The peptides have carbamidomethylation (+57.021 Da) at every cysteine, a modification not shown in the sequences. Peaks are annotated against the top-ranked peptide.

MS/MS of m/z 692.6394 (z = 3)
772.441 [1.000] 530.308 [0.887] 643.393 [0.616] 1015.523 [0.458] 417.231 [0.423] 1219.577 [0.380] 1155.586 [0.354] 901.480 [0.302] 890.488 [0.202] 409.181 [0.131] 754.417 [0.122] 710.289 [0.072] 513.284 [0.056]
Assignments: y4+ = 530.31, y5+ +I = 643.39, y6+ +E = 772.44, y7+ +E = 901.48, y8+ +N = 1015.52, y10+ +GM(+15.99) = 1219.58, b5+ = 710.29, y4-NH3+ = 513.28, y6-H2O+ = 754.42, y10-CH4SO+ = 1155.59
Best candidate: NFFDWM(+15.99)GM(+15.99)NEEILNQR (99%)
PTMs: oxidation on M6 and oxidation on M8; Elemental formula: C90H130N24O29S2; Theoretical neutral mass: 2074.8877 Da; Mass error: +4.2 ppm; Explained intensity: 85%; Protein: Protein TIC 214 (TIC214, P56785); Organism: Arabidopsis thaliana; Neutral mass: 2074.896 Da; Residues the ladder does not order: N1-W5, G7-M8, L13-R16

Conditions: The specimen is from Arabidopsis thaliana. Conditions of this sample: strain: Col-0; time: 2.5 weeks growth; medium: soil, 16 hour photoperiod. The enzyme used for digestion was trypsin. Instrument = Q Exactive.